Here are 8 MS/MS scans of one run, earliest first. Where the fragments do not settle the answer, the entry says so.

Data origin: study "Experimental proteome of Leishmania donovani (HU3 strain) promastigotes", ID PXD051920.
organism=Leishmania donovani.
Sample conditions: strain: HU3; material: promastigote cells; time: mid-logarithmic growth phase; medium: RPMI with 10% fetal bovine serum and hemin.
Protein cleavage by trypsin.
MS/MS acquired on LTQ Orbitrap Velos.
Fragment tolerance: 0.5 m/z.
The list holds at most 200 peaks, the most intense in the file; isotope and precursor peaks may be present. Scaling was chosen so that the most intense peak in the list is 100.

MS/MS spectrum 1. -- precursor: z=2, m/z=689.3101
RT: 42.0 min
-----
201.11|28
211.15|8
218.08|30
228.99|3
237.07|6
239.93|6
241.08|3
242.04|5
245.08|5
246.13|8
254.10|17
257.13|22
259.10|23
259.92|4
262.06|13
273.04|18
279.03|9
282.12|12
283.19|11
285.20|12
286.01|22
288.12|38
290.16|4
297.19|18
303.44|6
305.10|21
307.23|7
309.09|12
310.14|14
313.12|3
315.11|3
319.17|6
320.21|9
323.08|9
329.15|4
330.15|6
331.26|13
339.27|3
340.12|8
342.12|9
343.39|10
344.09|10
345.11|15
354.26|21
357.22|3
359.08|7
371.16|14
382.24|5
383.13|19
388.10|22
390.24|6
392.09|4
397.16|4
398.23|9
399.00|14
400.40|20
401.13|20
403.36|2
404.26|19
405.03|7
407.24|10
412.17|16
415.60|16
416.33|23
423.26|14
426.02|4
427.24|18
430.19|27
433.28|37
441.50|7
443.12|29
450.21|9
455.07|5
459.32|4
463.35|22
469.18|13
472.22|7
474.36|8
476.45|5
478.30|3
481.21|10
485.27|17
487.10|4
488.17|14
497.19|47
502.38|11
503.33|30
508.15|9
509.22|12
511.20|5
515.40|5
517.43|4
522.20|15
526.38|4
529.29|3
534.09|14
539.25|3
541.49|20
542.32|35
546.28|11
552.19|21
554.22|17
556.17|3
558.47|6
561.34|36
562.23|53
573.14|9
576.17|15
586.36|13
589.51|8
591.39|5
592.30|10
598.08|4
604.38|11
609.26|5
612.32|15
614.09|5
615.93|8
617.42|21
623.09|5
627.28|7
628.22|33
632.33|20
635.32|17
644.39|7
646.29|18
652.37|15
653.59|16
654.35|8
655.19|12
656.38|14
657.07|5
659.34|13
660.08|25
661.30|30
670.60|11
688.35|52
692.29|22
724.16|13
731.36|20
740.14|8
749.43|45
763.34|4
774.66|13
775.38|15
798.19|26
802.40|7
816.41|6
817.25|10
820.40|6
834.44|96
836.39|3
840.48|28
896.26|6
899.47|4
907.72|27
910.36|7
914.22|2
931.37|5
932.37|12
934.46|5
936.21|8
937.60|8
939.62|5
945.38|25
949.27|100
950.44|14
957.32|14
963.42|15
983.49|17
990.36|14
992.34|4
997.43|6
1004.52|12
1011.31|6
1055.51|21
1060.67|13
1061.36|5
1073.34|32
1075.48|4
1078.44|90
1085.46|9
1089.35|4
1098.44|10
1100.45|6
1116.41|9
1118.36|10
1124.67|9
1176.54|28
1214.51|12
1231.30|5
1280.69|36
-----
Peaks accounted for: y2 +AK = 218.08, y3 +S = 305.10, y4 +Q = 433.28, y5 +E = 562.23, y7 +EE[Methyl] = 834.44, y8 +D = 949.27, y9 +E = 1078.44, b2 +EA = 201.11, b8 = 945.38, b9 +Q = 1073.34, y8-H2O = 931.37, y9-NH3 = 1061.36, b3-H2O = 282.12, b6-H2O = 655.19, b7-H2O = 798.19, a4 = 401.13, y8 iso1 = 950.44
Candidate peptides:
1) EAVEDEE[Methyl]EQSAK 0.40
2) EAVEDEEE[Methyl]QSAK 0.30
3) EAVEDE[Methyl]EEQSAK 0.15
Localization is not certain.

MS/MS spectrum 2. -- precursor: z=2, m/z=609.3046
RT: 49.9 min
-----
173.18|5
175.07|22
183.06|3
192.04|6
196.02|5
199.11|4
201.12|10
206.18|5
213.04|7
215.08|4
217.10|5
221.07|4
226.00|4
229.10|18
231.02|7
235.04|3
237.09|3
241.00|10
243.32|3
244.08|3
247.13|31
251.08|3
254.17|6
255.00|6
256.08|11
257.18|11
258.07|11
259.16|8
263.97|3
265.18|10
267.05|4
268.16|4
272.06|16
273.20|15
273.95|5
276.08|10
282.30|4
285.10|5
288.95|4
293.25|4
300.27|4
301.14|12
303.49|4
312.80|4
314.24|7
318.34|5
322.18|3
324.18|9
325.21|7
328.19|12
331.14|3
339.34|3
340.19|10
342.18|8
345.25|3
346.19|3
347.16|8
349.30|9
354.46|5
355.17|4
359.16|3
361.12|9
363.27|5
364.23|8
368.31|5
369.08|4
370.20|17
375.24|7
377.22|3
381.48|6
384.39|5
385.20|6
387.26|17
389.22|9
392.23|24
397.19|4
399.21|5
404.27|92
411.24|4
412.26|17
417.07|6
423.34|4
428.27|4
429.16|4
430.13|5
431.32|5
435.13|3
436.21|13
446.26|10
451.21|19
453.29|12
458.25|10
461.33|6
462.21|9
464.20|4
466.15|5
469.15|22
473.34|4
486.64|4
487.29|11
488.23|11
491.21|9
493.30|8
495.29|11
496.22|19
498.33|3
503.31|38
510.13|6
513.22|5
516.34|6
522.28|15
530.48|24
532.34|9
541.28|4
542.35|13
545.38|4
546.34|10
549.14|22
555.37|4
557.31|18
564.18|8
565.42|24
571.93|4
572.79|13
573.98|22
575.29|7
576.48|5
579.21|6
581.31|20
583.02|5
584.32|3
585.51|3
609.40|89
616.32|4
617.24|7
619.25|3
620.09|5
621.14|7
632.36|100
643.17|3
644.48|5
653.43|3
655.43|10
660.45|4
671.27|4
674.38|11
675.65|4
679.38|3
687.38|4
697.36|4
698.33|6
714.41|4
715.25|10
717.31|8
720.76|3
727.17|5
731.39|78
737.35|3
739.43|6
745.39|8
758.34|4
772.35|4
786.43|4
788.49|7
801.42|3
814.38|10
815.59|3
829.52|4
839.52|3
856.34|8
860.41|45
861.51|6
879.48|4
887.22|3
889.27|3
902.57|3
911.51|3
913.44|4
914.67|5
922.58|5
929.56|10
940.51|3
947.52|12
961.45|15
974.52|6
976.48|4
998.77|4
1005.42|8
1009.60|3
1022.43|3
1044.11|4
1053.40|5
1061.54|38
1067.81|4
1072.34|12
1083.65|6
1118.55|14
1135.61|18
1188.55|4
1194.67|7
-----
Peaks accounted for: y3 +NE[Methyl]K = 404.27, y4 +V = 503.31, y5 +E = 632.36, y6 +V = 731.39, y7 +E = 860.41, y8 +S = 947.52, y10 +GG = 1061.54, y11 +G = 1118.55, b6 = 487.29, b9 +VEV = 814.38, y3-NH3 = 387.26, y6-NH3 = 714.41, b5-H2O = 340.19, b6-H2O = 469.15, b8-H2O = 697.36, y7 iso1 = 861.51
Candidate peptides:
1) VGGGSEVEVNE[Methyl]K 0.85
Formula: C50H84N14O21
From protein: Chaperonin HSP60, mitochondrial (CGC20_28895, A0A3Q8IVZ2)

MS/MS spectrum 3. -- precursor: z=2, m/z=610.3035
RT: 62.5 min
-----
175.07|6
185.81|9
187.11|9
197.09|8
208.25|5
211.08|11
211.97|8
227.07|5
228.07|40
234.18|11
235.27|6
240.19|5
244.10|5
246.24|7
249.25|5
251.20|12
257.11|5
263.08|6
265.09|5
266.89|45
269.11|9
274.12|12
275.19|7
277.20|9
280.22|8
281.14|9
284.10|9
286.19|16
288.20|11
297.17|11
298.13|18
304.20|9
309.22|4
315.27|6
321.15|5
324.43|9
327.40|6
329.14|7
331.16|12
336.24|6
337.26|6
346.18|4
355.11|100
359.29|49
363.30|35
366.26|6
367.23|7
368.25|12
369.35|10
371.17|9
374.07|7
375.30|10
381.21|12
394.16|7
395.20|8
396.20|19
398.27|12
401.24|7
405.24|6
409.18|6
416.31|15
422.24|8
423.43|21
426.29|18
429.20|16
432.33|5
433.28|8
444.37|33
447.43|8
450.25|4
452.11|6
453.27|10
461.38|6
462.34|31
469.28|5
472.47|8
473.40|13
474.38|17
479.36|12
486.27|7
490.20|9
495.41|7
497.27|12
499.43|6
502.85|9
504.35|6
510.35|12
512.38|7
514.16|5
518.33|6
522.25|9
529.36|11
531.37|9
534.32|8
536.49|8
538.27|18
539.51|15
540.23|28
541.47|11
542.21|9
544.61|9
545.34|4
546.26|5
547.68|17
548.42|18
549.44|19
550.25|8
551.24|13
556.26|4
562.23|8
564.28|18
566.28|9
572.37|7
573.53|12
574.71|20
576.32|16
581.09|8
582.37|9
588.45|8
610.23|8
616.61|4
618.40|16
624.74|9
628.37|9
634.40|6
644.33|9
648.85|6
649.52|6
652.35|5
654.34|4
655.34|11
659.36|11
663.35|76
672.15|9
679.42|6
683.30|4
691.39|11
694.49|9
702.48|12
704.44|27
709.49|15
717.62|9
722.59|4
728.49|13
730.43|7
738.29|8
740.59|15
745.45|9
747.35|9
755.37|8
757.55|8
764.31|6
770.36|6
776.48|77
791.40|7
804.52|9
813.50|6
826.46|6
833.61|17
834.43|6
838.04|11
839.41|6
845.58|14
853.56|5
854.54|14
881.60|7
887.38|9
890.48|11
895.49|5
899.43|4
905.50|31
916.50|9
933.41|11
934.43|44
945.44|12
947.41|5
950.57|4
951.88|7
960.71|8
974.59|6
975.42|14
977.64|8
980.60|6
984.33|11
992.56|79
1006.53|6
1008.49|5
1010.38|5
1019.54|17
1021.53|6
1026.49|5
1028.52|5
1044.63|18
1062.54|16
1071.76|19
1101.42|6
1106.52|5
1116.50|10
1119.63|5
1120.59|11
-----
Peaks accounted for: y2 +ER = 304.20, y4 +TE[Methyl] = 548.42, y5 +D = 663.35, y6 +L = 776.48, y7 +E = 905.50, y8 +S = 992.56, y9 +N = 1106.52, b2 +LN = 228.07, b3 +S = 315.27, b4 +E = 444.37, b8 = 916.50, y2-H2O = 286.19, y4-NH3 = 531.37, b3-H2O = 297.17, b3-NH3 = 298.13, b4-H2O = 426.29, b6-NH3 = 655.34, b9-NH3 = 1028.52, a4 = 416.31
Candidate peptides:
1) LNSELDTE[Methyl]ER 0.85
Formula: C49H82N14O22

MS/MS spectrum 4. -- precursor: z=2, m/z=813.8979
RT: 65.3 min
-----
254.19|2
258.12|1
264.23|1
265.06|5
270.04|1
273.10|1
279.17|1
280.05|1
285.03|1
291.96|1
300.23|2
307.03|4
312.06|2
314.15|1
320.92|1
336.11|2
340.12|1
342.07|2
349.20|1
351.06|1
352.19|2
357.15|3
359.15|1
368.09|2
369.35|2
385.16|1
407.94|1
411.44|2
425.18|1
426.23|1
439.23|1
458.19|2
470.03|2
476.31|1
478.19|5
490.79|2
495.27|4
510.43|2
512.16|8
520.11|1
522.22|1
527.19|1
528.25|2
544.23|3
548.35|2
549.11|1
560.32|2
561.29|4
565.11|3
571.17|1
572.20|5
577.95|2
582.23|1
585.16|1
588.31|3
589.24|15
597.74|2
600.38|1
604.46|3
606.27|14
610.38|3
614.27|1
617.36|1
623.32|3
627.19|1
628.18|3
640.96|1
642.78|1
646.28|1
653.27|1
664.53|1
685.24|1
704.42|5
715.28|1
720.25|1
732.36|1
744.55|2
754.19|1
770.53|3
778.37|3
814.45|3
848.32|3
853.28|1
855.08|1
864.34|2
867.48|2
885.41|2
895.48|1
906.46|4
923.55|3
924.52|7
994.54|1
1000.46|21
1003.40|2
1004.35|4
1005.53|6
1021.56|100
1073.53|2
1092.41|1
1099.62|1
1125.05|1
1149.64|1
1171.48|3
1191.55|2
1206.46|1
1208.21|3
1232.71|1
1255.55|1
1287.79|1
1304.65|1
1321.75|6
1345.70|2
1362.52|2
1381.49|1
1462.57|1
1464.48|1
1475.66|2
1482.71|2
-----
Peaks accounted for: y7 = 704.42, y8 +Y = 867.48, y9 +G = 924.52, y10 +P = 1021.56, b2 +YE[Methyl] = 307.03, b4 +NG = 478.19, b5 +Q = 606.27, b8 +PGY = 923.55, b5-H2O = 588.31, b5-NH3 = 589.24
Candidate peptides:
1) YE[Methyl]NGQPGYSGNTVVK 0.90
Formula: C71H107N19O25
From protein: Calpain-like cysteine peptidase, putative (CGC20_38485, E9BBX4)

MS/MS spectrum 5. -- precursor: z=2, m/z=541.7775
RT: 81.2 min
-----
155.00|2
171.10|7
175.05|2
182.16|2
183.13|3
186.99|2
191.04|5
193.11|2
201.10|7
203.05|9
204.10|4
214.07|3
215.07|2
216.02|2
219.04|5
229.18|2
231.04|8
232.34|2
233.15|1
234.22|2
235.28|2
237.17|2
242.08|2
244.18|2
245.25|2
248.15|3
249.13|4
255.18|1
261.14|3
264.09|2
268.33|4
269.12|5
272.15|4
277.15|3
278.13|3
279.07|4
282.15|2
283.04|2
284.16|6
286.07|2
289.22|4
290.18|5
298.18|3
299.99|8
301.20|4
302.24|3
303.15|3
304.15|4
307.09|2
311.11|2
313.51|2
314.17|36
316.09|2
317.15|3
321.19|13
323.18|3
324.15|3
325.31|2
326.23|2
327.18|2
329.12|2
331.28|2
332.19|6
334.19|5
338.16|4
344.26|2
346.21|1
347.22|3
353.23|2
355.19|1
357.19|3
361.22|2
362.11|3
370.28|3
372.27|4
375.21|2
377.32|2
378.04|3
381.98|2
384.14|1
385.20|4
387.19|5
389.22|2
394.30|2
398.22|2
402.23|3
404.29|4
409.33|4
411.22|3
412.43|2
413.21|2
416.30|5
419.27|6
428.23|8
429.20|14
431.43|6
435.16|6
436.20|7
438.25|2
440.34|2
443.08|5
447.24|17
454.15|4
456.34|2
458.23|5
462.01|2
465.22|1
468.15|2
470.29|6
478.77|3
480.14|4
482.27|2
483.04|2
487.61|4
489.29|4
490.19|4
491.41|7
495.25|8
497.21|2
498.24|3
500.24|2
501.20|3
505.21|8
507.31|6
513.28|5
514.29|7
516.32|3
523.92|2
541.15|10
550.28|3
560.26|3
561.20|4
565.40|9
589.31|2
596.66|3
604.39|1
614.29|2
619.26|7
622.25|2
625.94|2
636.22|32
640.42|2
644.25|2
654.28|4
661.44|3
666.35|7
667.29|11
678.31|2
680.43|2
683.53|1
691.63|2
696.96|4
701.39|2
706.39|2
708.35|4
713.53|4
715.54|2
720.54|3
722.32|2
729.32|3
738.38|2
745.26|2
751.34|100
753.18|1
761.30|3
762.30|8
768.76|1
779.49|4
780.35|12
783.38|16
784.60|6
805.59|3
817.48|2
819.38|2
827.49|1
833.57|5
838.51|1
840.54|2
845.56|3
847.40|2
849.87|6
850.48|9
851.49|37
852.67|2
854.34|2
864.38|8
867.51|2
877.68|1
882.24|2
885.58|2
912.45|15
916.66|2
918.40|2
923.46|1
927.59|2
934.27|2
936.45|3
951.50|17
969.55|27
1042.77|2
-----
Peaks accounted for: y3 +SSK = 321.19, y4 +N[Deamidated] = 436.20, y6 +LS = 636.22, y7 +F = 783.38, y8 +E = 912.45, y9 +G = 969.55, b2 +IG = 171.10, b3 +E = 299.99, b4 +F = 447.24, b5 +L = 560.26, b7 +SN[Deamidated] = 762.30, b9 +SS = 936.45, y3-H2O = 303.15, y5-H2O = 505.21, y9-H2O = 951.50, b4-H2O = 429.20, b9-H2O = 918.40, a3 = 272.15
Candidate peptides:
1) IGEFLSN[Deamidated]SSK 0.98
Formula: C47H75N11O18
From protein: Probable eukaryotic initiation factor 4A (CGC20_4560, A0A3S5H4X0)

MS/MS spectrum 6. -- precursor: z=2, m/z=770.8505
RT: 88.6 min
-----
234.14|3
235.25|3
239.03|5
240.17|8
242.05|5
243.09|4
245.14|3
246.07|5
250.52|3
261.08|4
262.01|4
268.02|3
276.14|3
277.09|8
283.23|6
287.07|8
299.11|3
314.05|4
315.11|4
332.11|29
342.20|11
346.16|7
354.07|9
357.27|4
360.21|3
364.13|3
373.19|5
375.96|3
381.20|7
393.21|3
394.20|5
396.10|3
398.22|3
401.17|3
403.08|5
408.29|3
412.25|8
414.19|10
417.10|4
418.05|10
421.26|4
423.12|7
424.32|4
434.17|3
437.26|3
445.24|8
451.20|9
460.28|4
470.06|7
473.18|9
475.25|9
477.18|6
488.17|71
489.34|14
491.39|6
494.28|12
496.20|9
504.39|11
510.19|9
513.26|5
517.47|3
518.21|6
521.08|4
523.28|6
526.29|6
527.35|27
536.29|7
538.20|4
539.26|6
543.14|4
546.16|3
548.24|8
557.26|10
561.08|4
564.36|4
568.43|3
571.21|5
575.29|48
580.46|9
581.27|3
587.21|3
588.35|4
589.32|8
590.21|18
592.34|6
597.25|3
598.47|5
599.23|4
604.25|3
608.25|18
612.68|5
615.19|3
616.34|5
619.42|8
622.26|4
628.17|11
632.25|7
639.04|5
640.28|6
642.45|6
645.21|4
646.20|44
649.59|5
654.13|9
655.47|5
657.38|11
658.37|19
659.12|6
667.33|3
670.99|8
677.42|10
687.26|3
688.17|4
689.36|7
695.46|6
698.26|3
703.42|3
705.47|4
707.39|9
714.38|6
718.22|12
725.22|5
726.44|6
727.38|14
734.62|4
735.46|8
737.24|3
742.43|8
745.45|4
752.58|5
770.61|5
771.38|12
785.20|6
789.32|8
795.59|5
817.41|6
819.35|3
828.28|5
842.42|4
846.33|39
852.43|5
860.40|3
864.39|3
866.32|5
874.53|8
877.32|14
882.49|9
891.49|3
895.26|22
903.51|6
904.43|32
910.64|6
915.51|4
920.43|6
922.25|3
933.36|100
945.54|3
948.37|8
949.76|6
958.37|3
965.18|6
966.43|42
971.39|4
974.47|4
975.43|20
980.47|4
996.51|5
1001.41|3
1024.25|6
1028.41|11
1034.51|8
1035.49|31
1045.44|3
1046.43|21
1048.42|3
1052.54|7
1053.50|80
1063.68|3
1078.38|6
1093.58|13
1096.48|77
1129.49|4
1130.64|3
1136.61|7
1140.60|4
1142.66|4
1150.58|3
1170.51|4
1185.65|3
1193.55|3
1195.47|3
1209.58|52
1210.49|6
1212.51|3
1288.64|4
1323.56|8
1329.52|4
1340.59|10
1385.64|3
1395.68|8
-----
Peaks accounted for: y4 = 488.17, y5 +S = 575.29, y6 +A = 646.20, y7 +E[Methyl] = 789.32, y8 +G = 846.33, y9 +S = 933.36, y10 +Y = 1096.48, y11 +L = 1209.58, y12 +M = 1340.59, y12^2 = 670.99, y13^2 +E = 735.46, b3 +AEM = 332.11, b4 +L = 445.24, b5 +Y = 608.25, b8 +SGE[Methyl] = 895.26, b9 +A = 966.43, b10 +S = 1053.50, b11 +P = 1150.58, y2-NH3 = 245.14, y3-H2O = 373.19, y5-H2O = 557.26, y12-NH3 = 1323.56, b3-H2O = 314.05, b5-H2O = 590.21, b6-H2O = 677.42, b8-H2O = 877.32, b9-H2O = 948.37, b10-H2O = 1035.49, a6 = 667.33, y4 iso1 = 489.34, y11 iso1 = 1210.49
Candidate peptides:
1) AEMLYSGE[Methyl]ASPEDK 0.90
Formula: C65H101N15O26S

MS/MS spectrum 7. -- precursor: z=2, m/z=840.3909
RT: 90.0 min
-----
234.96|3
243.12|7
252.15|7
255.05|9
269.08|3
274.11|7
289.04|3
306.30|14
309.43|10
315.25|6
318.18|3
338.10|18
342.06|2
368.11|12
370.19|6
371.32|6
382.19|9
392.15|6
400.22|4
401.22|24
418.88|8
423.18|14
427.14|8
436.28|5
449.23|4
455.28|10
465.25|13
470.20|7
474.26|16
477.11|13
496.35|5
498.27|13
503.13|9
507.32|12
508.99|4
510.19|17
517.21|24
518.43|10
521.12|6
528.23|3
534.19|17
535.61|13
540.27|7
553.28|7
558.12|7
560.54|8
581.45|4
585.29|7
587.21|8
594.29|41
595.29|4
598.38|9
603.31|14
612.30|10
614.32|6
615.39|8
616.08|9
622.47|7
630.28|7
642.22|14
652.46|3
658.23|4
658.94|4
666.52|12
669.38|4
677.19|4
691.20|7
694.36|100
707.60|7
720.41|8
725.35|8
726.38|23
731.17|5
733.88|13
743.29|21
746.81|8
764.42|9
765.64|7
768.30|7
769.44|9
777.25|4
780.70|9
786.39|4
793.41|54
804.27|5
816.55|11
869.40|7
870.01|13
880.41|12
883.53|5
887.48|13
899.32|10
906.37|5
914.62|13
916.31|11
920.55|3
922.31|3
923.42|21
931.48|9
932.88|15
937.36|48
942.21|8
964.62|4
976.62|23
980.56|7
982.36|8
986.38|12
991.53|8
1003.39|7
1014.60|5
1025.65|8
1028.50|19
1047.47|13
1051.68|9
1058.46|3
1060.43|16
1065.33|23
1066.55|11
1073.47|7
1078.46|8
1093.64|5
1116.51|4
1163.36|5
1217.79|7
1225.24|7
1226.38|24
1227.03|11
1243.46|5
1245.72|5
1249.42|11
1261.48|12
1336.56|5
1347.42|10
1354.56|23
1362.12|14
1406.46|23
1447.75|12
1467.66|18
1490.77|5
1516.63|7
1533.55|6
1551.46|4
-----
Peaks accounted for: y4 = 534.19, y5 +C[Carbamidomethyl] = 694.36, y6 +V = 793.41, y7 +S = 880.41, y8 +G = 937.36, y9 +Q = 1065.33, y11 +EC[Carbamidomethyl] = 1354.56, y12 +L = 1467.66, b4 = 455.28, b5 +C[Carbamidomethyl] = 615.39, b6 +Q = 743.29, b8 +GS = 887.48, b9 +V = 986.38, b11 +C[Carbamidomethyl]D = 1261.48, b13 +E[Methyl]E = 1533.55, y3-H2O = 401.22, y4-NH3 = 517.21, y5-NH3 = 677.19, y9-H2O = 1047.47, y11-H2O = 1336.56, b6-H2O = 725.35, b6-NH3 = 726.38, b8-H2O = 869.40, b11-H2O = 1243.46, b13-NH3 = 1516.63, a5 = 587.21
Candidate peptides:
1) VLLEC[Carbamidomethyl]QGSVC[Carbamidomethyl]DE[Methyl]EK 0.45
2) VLLEC[Carbamidomethyl]QGSVC[Carbamidomethyl]DEE[Methyl]K 0.45
Localization is not certain.

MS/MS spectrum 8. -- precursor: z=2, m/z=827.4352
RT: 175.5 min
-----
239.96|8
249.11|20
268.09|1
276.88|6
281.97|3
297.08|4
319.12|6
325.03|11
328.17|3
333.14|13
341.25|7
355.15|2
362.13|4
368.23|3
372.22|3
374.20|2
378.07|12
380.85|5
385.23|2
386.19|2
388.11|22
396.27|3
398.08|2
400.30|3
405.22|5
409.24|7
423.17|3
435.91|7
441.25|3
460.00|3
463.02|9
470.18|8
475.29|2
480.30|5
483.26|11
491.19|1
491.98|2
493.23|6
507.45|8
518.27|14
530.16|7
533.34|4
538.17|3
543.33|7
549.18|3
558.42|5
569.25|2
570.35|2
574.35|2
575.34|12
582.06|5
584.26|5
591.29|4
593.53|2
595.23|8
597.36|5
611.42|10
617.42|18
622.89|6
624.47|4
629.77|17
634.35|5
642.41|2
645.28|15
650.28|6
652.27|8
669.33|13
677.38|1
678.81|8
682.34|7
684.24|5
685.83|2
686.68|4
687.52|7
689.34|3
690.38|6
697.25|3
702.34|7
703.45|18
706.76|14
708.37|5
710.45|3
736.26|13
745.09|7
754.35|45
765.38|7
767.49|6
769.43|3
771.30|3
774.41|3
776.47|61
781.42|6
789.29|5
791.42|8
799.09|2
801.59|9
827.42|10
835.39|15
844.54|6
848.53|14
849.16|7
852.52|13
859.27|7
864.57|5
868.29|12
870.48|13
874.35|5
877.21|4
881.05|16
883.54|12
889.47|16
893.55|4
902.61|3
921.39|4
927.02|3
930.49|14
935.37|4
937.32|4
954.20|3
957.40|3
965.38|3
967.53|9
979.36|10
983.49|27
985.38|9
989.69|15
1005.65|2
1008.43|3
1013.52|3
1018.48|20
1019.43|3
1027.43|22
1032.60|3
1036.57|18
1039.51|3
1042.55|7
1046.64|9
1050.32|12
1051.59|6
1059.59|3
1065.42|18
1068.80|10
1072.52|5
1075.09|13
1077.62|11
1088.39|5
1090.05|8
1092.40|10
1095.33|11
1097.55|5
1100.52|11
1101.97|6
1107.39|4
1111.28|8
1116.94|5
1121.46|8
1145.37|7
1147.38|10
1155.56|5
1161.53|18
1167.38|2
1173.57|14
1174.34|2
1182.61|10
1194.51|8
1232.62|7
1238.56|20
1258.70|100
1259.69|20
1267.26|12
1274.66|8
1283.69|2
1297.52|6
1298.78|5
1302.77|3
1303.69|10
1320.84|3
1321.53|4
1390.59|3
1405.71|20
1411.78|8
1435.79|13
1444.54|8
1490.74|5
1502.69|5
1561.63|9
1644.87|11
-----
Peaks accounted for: y3 +LQK = 388.11, y6 +AMV = 689.34, y7 +S = 776.47, y8 +I = 889.47, y10 +E[Methyl]E = 1161.53, y11 +P = 1258.70, y11^2 = 629.77, y12 +F = 1405.71, y12^2 = 703.45, b2 +TF = 249.11, b3 +F = 396.27, b4 +P = 493.23, b6 +E[Methyl]E = 765.38, b8 +IS = 965.38, b9 +A = 1036.57, b10 +M = 1167.38, y4-NH3 = 470.18, b3-H2O = 378.07, b4-H2O = 475.29, b13-NH3 = 1490.74, a3 = 368.23, y9 or b9-H2O = 1018.48, y11 iso1 = 1259.69
Candidate peptides:
1) TFFPE[Methyl]EISAMVLQK 0.75
2) TFFPEE[Methyl]ISAMVLQK 0.15
Localization is not certain.
From protein: Heat shock 70 kDa protein (CGC20_5105, A0A3S7WZX1)